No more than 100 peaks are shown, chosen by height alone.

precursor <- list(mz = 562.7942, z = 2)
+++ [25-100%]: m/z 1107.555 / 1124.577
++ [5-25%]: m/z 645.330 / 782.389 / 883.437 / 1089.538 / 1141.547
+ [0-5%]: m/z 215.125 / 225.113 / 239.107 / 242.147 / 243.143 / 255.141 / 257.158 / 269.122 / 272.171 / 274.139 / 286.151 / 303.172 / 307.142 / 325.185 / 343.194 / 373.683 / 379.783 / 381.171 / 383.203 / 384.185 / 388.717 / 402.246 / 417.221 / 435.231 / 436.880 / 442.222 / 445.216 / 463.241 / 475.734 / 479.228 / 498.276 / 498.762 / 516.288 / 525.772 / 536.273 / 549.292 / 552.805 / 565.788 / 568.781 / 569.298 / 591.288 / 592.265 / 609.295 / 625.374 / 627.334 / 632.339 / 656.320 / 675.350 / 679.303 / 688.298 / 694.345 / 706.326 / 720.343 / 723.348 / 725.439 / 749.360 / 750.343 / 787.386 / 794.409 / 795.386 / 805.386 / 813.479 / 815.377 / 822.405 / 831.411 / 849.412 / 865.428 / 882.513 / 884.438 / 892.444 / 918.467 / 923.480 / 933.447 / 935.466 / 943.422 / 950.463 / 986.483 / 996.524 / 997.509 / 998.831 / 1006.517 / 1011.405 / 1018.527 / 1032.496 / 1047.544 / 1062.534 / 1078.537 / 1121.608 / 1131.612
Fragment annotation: y3 +VQR = 402.246 | y4 +N = 516.288 | y5 +E = 645.330 | y6 +H = 782.389 | y7 +T = 883.437 | y7 2+ = 442.222 | y8 +L = 996.524 | y8 2+ = 498.762 | b2 +QL = 242.147 | b3 +T = 343.194 | b5 +HE = 609.295 | b7 +NV = 822.405 | b8 +Q = 950.463 | b8 2+ = 475.734 | y2-NH3 = 286.151 | y4-H2O = 498.276 | y7-H2O = 865.428 | b3-H2O = 325.185 | b5-H2O = 591.288 | b5-NH3 = 592.265 | b7-NH3 = 805.386 | b8-NH3 = 933.447 | a7 = 794.409 | parent = 1124.577 | y7 M+1 = 884.438
Suggested sequence: QLTHENVQR (high)
Modifications: none; Chemical formula: C46H77N17O16; Calculated monoisotopic mass: 1123.5734 Da; Precursor mass error: +0.4 ppm; Share of listed intensity explained: 47%; Bonds covered: 8 of 8; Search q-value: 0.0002; Source protein: Splicing factor 3A subunit 3 (Sf3a3, Q9D554); Residues the ladder does not order: none

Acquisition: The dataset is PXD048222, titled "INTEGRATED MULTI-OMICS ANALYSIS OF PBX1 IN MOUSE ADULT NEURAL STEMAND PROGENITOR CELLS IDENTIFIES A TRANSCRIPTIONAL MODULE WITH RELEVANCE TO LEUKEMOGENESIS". Source organism: Mus musculus. The digestion used trypsin. Instrument of acquisition: timsTOF Pro 2. Fragment m/z values are singly charged equivalents where a charge could be assigned, and as recorded otherwise.